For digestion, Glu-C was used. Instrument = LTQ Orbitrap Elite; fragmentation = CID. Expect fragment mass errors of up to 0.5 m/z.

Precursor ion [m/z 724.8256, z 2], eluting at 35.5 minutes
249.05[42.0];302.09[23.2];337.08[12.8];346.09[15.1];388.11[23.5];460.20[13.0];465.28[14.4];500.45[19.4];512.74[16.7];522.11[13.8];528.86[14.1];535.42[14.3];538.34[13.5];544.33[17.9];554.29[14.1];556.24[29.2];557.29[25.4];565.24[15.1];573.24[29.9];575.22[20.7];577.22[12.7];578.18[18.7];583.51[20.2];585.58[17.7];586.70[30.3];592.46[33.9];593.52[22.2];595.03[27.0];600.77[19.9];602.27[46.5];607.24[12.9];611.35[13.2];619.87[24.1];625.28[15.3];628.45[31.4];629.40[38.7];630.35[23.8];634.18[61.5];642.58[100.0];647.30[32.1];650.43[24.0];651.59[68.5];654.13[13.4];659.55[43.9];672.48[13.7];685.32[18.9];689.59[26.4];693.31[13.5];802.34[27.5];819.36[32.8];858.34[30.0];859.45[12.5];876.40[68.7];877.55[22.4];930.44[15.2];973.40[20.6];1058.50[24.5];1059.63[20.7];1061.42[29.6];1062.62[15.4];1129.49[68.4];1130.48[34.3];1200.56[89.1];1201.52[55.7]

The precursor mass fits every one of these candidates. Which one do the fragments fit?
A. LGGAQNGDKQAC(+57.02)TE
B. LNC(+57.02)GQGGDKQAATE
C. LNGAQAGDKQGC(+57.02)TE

Candidate B, LNC(+57.02)GQGGDKQAATE. For the b and y ions, the match counts are 5 for A, 18 for B and 5 for C.

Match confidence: confident, 99%
Matched peaks: 1200.56 (b12+) | 876.40 (y9+) | 1129.49 (b11+) | 1201.52 (b12+ isotope) | 602.27 (a6+ or y12-H2O++) | 249.05 (y2+) | 1130.48 (b11+ isotope) | 819.36 (y8+) | 647.30 (y6+) | 573.24 (b5+) | 1061.42 (y11+) | 556.24 (b5-NH3+) | 802.34 (b8+) | 1058.50 (b10+) | 388.11 (b3+) | 302.09 (y3-H2O+) | 877.55 (y9+ isotope) | 1059.63 (b10+ isotope) | 600.77 (b12++) | 930.44 (b9+) | 611.35 (y12++)